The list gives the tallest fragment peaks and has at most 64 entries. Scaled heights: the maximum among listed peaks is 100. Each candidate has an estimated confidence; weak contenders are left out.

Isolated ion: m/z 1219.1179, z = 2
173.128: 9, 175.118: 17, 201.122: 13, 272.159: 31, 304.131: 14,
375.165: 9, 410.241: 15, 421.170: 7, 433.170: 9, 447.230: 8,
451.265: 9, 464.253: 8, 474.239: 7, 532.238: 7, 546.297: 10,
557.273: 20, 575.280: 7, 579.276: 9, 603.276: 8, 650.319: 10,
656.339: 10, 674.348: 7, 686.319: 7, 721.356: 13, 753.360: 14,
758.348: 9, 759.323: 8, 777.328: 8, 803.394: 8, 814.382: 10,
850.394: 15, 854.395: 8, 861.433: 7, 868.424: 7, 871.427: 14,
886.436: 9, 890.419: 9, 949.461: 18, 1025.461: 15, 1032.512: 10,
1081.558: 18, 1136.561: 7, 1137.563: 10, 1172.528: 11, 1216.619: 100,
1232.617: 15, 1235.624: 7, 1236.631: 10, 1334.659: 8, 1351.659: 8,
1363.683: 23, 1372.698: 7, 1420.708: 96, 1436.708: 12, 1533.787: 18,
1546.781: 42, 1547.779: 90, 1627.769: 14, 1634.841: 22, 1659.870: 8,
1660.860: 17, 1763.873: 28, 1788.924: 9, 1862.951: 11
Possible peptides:
#1 SIAVGM[Oxidation]VETLGFPAVVEAADSMVK | 0.99
Modified residues: oxidation on M6 | Formula: C107H177N25O35S2 | Theoretical neutral mass: 2436.2280 Da | Precursor mass error: -2.8 ppm | Matched intensity: 52% | Bond coverage: 15 of 23 | Observed mass: 2436.221 Da
Annotated peaks: 464.253 is y4, 579.276 is y5, 650.319 is y6, 721.356 is y7, 850.394 is y8, 949.461 is y9, 1216.619 is y12, 1363.683 is y13, 1420.708 is y14, 1533.787 is y15, 1634.841 is y16, 1763.873 is y17, 1862.951 is y18, 201.122 is b2, 272.159 is b3, 575.280 is b6, 674.348 is b7, 803.394 is b8, 447.230 is y4-NH3, 410.241 is b5-H2O, 557.273 is b6-H2O, 656.339 is b7-H2O, 886.436 is b9-H2O, 173.128 is a2, 304.131 is int(VGM[Oxidation]), 433.170 is int(GM[Oxidation]VE)

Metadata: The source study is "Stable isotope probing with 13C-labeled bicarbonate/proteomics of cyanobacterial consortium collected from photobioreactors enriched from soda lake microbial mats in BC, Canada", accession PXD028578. The sample originates from Phormidium sp. OSCR. Experimental condition: material: cell pellet; treatment: 13C-bicarbonate (2% 13C); setting: stirred photobioreactor, 16:8 h light:dark. Protease for the digest: trypsin. The spectra come from Q Exactive, and fragmentation was by HCD.